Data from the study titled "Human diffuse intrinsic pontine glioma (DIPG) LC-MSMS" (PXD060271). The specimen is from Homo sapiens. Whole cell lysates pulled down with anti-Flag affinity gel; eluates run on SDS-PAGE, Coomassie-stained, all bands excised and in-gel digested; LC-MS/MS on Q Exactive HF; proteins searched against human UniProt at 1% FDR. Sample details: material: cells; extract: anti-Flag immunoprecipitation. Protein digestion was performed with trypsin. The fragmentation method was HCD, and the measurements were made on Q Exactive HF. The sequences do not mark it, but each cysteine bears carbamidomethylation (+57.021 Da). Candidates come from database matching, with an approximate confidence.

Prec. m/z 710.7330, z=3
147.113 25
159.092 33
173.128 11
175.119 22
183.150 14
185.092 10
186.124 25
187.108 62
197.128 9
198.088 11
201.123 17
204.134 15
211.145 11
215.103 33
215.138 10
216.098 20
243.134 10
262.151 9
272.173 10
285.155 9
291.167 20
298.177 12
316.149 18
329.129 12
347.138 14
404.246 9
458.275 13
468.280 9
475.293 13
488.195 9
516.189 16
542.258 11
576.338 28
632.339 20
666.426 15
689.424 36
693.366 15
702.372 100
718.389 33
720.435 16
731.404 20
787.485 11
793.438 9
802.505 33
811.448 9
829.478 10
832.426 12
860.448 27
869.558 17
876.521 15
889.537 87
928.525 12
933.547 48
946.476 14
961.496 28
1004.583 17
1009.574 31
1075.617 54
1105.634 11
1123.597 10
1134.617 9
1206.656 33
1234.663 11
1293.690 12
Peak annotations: 147.113 y1 | 187.108 a2 | 215.103 b2 | 285.155 internal-AGGV | 298.177 internal-VTP | 316.149 b3 | 458.275 y9-H2O++ | 468.280 internal-PLSLG | 720.435 y6 | 876.521 y8 | 933.547 y9 | 1004.583 y10 | 1105.634 y11 | 1234.663 y12 | 1293.690 b14-H2O
Sequences that fit:
#1 DVTPLSLGIETAGGVM[Oxidation]TVLIK | 90%
Chemical formula: C94H164N22O31S; Precursor mass error: +5.5 ppm; Explained intensity: 24%; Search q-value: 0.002; Species: Homo sapiens; Peptide ends: one end was not made by the enzyme; Order not fixed by the main ion series: D1-V2, P4-I9, G14-V15, M16-I20